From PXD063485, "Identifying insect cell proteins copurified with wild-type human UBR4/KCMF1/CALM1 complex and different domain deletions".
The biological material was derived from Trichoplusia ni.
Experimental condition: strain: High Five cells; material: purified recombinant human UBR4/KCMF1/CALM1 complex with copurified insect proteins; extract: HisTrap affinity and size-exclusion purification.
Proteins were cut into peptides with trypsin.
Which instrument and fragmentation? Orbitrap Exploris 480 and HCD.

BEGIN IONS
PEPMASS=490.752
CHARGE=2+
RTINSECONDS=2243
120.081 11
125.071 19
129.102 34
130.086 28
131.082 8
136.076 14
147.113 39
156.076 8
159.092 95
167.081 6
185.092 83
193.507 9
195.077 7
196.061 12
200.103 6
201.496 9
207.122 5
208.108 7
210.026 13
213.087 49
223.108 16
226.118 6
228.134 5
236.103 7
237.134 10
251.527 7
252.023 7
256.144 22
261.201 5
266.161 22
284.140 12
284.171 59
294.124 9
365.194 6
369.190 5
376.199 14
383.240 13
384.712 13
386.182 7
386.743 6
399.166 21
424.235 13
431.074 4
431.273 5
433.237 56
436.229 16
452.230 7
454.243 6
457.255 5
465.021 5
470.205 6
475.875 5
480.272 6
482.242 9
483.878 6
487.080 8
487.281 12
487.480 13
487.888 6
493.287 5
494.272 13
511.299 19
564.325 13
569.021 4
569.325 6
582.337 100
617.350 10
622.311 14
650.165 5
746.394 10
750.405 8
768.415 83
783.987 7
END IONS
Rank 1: DPWAQVHK
Probability: 99%
Formula: C45H65N13O12
Intensity explained: 70%
Cleavages seen: 7 of 7
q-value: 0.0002
Protein: Mediator of RNA polymerase II transcription subunit 1 (LOC113498586, A0A7E5W2F2)
Location: 220-227
Measured neutral mass: 979.489 Da
Order taken from the database: none
Labelled peaks: 129.102: y1-H2O, 130.086: y1-NH3, 147.113: y1, 159.092: W immonium, 185.092: a2, 195.077: b2-H2O, 200.103: int(AQ), 213.087: b2, 228.134: int(QV), 237.134: int(VH), 256.144: int(PW-CO), 266.161: y2-H2O, 284.140: int(PW), 284.171: y2, 365.194: int(QVH), 376.199: y6-NH3^2+, 383.240: y3, 384.712: y6^2+, 386.182: int(WAQ), 399.166: b3, 433.237: y7^2+, 436.229: int(AQVH), 470.205: b4, 482.242: precursor-NH3^2+, 493.287: y4-H2O, 494.272: y4-NH3, 511.299: y4, 582.337: y5, 768.415: y6